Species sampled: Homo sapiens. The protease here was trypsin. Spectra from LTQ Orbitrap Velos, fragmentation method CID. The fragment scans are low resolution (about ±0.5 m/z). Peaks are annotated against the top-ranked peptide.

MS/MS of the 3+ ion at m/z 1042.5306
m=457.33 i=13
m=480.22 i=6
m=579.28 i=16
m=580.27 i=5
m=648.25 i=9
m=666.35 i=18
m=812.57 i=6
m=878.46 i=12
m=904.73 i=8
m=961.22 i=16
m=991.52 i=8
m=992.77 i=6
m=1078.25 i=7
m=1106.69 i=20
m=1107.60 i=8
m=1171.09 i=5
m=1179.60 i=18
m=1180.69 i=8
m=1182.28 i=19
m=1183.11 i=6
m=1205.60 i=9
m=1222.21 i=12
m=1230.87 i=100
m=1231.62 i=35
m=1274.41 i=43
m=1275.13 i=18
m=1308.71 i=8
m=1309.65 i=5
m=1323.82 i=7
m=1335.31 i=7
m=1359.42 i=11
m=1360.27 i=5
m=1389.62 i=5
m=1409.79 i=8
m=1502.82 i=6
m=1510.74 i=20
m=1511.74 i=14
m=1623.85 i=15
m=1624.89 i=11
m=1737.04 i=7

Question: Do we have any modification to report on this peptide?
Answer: Yes. Modification list: trioxidation on C9.

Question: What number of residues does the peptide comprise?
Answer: A total of 30 residues.

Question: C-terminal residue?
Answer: That is lysine (K).

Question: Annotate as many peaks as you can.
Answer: 457.33 y4, 878.46 y8, 991.52 y9, 1179.60 y11, 1308.71 y12, 1409.79 y13, 1510.74 y14, 1623.85 y15, 812.57 y15^2, 1737.04 y16, 904.73 y17^2, 961.22 y18^2, 1078.25 y20^2, 1106.69 y21^2, 1182.28 y22^2, 1230.87 y23^2, 1274.41 y24^2, 1323.82 y25^2, 1359.42 y26^2, 480.22 b5, 579.28 b6, 666.35 b7, 1205.60 b12, 1389.62 b14, 1502.82 b15, 1335.31 b26^2, 648.25 b7-H2O, 580.27 b6+i, 1180.69 y11+i, 1309.65 y12+i, 1511.74 y14+i, 1624.89 y15+i

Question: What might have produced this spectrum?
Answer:
1. THGIAVSPC[Trioxidation]GAYLAIITTEGMINGLHPVNK | 85%

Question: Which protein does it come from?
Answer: General transcription factor 3C polypeptide 4 (GTF3C4, Q9UKN8), residues 477 to 506.

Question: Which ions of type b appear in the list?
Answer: b5, b6, b7, b12, b14, b15 and b26.

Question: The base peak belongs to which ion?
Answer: The m/z 1230.87 peak is y23^2, meaning the last 23 residues (PCGAYLAIITTEGMINGLHPVNK), charge 2+.

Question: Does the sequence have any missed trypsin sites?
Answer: Missed sites: 0.